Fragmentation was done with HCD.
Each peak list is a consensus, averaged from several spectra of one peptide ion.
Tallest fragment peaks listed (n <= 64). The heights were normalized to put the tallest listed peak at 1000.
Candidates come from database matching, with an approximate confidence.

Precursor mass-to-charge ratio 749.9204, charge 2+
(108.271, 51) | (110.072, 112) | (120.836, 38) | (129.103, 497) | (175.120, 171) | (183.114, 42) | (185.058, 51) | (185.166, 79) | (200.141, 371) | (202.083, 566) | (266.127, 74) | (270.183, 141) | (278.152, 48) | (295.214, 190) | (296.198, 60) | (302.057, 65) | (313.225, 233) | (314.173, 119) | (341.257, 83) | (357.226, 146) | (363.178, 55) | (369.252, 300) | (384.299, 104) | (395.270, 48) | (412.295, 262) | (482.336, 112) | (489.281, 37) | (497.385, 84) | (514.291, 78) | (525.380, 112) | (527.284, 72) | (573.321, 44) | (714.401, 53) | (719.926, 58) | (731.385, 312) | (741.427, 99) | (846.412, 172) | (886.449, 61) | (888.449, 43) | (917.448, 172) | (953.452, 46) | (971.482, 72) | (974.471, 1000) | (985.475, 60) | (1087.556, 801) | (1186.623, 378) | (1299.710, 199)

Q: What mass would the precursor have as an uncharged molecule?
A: 1497.826 Da, from (m/z − 1.00728) × 2.

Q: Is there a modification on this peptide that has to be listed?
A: No modifications to list.

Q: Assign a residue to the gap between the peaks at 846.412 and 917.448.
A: That is a gap of 71.036, so it matches alanine (A) (residue mass 71.037).

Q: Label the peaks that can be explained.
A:
mz,ion
175.120,y1
183.114,b2-NH3
200.141,b2
202.083,int(NS)
270.183,int(VIG)
295.214,b3-H2O
296.198,b3-NH3
313.225,b3
341.257,int(KLV)
384.299,a4
395.270,b4-NH3
412.295,b4
489.281,y4
497.385,a5
525.380,b5
714.401,y14++
731.385,y7
846.412,y8
917.448,y9
974.471,y10
1087.556,y11
1186.623,y12
1299.710,y13

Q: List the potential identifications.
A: AKLVIGADGANSQVR (high)

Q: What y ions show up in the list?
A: y1, y4, y7, y8, y9, y10, y11, y12, y13 and y14.

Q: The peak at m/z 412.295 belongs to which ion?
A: At m/z 412.295 the ion is b4, which denotes the first 4 residues (AKLV), charge 1+.

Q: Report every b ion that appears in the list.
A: b2, b3, b4 and b5.

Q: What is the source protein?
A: 3-demethoxyubiquinol 3-hydroxylase (ubiF, P75728), residues 158 to 172.